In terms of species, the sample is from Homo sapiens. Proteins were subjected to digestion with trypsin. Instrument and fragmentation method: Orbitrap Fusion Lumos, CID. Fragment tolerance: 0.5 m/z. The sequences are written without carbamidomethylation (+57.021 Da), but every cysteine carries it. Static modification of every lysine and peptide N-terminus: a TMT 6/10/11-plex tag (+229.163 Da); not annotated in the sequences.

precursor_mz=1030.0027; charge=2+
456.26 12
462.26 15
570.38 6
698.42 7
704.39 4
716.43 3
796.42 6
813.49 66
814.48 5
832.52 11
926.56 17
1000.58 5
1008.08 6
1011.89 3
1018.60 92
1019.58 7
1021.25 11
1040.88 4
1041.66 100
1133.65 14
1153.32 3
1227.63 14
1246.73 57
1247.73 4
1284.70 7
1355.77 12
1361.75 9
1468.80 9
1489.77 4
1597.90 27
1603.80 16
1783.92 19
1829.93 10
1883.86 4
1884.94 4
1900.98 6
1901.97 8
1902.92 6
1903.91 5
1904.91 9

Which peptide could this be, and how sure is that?
PENQDIDWGALEGETR (99%)

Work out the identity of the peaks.
1041.66 is b7, 1018.60 is y9, 813.49 is b5, 1246.73 is y11, 1597.90 is b12, 1783.92 is b14, 926.56 is b6, 1603.80 is y14, 462.26 is y4, 1133.65 is y10, 1227.63 is b8, 1355.77 is b10, 456.26 is b2, 1021.25 is prec-H2O 2+, 832.52 is y8, 1468.80 is b11, 1361.75 is y12, 1284.70 is b9, 698.42 is b4, 1019.58 is y9 M+1, 570.38 is b3, 796.42 is b5-NH3, 1000.58 is y9-H2O, 1489.77 is y13, 1884.94 is b15, 704.39 is y6, 1247.73 is y11 M+1

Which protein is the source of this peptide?
Plastin-2 (LCP1, P13796), residues 380 to 395.

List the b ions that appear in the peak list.
b2, b3, b4, b5, b6, b7, b8, b9, b10, b11, b12, b14 and b15.

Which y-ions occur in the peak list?
y4, y6, y8, y9, y10, y11, y12, y13 and y14.